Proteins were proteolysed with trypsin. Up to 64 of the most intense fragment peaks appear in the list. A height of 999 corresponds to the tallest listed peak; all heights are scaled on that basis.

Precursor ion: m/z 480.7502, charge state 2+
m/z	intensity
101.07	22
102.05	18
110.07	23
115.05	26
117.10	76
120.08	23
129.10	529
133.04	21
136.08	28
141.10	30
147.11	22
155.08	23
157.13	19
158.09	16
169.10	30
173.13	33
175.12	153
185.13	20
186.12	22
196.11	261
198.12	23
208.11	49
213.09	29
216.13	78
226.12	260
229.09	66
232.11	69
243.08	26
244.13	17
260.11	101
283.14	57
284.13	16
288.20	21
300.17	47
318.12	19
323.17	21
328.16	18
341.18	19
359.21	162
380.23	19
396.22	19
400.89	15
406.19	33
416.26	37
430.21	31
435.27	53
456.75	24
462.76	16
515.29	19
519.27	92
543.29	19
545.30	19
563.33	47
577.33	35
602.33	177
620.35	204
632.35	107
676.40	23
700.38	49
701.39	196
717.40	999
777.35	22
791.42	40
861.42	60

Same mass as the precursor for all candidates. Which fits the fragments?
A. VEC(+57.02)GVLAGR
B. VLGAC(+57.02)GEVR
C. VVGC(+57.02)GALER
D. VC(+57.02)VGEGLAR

D

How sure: 99%
Assignments: y1 (175.12), y4 (416.26), y5 (545.30), y6 (602.33), y7 (701.39), y8 (861.42), b2 (260.11), y1-NH3 (158.09), a2 (232.11), imm(E) (102.05), imm(C(cam)) (133.04)
Another precursor seems to contribute: APDVTTLSR (2+), giving b2 (169.10), b3 (284.13), y5 (577.33), y6 (676.40), y7 (791.42)